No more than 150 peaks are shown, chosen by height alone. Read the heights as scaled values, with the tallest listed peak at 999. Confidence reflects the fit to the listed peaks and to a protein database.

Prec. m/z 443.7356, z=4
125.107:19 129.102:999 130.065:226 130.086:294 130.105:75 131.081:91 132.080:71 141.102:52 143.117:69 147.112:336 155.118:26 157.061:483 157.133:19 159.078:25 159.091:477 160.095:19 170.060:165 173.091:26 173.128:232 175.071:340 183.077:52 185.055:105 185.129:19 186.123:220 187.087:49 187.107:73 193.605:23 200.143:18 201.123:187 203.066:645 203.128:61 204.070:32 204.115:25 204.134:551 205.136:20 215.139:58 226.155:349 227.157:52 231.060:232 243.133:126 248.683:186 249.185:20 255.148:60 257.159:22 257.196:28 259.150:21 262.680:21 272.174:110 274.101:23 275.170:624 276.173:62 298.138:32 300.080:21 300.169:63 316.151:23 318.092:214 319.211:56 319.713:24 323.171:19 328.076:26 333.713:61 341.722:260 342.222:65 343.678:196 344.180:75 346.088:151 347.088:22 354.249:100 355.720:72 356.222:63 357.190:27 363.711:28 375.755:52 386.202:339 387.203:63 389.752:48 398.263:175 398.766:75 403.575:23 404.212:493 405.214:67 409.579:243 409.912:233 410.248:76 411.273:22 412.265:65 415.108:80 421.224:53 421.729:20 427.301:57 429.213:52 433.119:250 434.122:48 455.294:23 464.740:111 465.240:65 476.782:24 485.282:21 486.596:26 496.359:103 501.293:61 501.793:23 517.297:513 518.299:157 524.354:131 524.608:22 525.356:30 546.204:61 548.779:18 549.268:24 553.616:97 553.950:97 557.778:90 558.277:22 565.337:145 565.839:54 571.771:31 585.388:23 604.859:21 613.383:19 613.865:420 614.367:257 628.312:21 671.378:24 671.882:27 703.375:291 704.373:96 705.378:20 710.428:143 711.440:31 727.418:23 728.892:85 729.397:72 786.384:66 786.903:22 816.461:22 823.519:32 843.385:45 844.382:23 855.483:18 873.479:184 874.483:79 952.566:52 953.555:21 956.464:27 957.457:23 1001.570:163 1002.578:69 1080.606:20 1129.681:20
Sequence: LSDDDPKKGIWLEAGK 99%
Mods: none
Calculated monoisotopic mass: 1770.9152 Da
Protein's organism: Homo sapiens
Marked peaks:
ion	m/z
y1-H2O	129.102
internal-SD	203.066
y3	275.170
y2	204.134
y5	517.297
y4	404.212
W immonium	159.091
y11 2+	613.865
internal-PK	226.155
internal-SD-CO	175.071
y4-H2O	386.202
y1	147.112
y1-NH3	130.086
y6	703.375
y11 2+ isotope	614.367
internal-SDDD	433.119
y11 3+	409.579
y11 3+ isotope	409.912
internal-DD	231.060
a2	173.128
y2-H2O	186.123
internal-SDD	318.092
y6-NH3 2+	343.678
b2	201.123
y8	873.479
y9	1001.570
y5 isotope	518.299
internal-DDD	346.088
y10 2+	565.337
internal-PKKGIW	710.428
internal-PKKGI	524.354
internal-LE	243.133
internal-IW-CO	272.174
internal-SD-H2O	185.055
internal-PKK	354.249
y15 3+	553.616
y15 3+ isotope	553.950
y6 isotope	704.373
y13 2+	728.892
y8 isotope	874.483
y11 3+ 2nd isotope	410.248
y1-H2O isotope	130.105
y6-NH3 2+ isotope	344.180
y2-NH3	187.107
y13 2+ isotope	729.397
y9 isotope	1002.578
y4 isotope	405.214
internal-IW	300.169
y4-H2O isotope	387.203
y3 isotope	276.173
y9 2+	501.293
b5	546.204
internal-LE-CO	215.139
internal-KKGI	427.301
y10 2+ isotope	565.839
internal-PK isotope	227.157
internal-WLE	429.213
internal-SDDD isotope	434.122
b3-H2O	298.138
internal-SD isotope	204.070
internal-PKKGI isotope	525.356
internal-KK	257.196
y12 2+ isotope	671.882
b10 3+	357.190
b9	956.464
y12 2+	671.378
y4-H2O 2+	193.605
b3	316.151
y9 2+ isotope	501.793
internal-DDD isotope	347.088
y7	816.461
internal-PKKG	411.273
y14 3+	524.608
y3-H2O	257.159
internal-KGIW	485.282
y11-H2O 2+	604.859
b11 2+	628.312
internal-SDD-H2O	300.080
y5 2+	259.150
y6 2nd isotope	705.378
y10	1129.681
y2 isotope	205.136
W immonium isotope	160.095

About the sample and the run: The analysed material came from Homo sapiens. Experimental condition: clinical group: rheumatoid arthritis; material: CD8+ T cells; method: LC-MS/MS Q Exactive. The data were collected using HCD fragmentation.